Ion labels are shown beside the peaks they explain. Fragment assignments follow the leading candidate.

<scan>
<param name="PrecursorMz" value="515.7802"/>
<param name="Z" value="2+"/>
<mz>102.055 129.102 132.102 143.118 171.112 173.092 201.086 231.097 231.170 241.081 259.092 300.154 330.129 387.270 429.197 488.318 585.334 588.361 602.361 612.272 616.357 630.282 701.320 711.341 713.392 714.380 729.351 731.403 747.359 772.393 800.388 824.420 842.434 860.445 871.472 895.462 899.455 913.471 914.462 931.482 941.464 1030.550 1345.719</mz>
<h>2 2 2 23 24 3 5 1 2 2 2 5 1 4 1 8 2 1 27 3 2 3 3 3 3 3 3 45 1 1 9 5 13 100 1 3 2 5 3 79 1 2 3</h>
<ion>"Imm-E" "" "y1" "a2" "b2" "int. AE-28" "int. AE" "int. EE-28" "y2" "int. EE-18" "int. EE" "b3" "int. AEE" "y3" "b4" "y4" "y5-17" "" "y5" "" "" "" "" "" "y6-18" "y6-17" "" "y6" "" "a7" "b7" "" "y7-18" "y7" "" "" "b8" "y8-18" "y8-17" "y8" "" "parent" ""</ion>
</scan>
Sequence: VAEENTRVL
Reliability: 99%
Chemical formula: C43H75N13O16 | Explained intensity: 92% | Cleavages seen: 8 of 8 | From protein: Ubiquitin carboxyl-terminal hydrolase 16 (USP16, Q9Y5T5) | Position in protein: 733-741 | Residues the ladder does not order: none

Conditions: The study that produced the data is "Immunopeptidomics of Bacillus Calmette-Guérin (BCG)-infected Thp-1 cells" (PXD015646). These are peptides measured without any protease digest. The experiment used Orbitrap Fusion Lumos as its mass spectrometer.